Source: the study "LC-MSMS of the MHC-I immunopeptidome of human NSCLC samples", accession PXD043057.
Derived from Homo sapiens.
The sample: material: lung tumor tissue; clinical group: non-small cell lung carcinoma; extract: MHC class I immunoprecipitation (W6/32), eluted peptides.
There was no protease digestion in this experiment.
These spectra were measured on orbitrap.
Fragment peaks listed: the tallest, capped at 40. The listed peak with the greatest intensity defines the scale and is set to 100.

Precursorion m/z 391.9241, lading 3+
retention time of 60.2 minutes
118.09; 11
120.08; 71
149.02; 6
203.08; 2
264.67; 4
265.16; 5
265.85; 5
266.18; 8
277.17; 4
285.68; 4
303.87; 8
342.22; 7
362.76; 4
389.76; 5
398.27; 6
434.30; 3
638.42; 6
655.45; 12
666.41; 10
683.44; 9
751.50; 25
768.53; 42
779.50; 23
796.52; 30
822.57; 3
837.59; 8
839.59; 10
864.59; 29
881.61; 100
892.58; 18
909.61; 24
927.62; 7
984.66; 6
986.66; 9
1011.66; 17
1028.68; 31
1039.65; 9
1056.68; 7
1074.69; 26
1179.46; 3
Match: RRTRLILFV - 0.99
Molecular formula: C54H96N18O11; Monoisotopic mass: 1172.7506 Da; Error: -0.1 ppm; Intensity explained: 68%; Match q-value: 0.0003; Organism: Homo sapiens; Measured neutral mass: 1172.750 Da; Order not shown by the fragments: R1-R4
Labelled peaks: 118.09 -> y1; 265.16 -> y2; 285.68 -> b4++; 683.44 -> b5; 342.22 -> b5++; 796.52 -> b6; 909.61 -> b7; 1056.68 -> b8; 277.17 -> b4-NH3++; 666.41 -> b5-NH3; 779.50 -> b6-NH3; 389.76 -> b6-H2O++; 892.58 -> b7-NH3; 1039.65 -> b8-NH3; 655.45 -> a5; 768.53 -> a6; 881.61 -> a7; 1028.68 -> a8; 120.08 -> Imm-F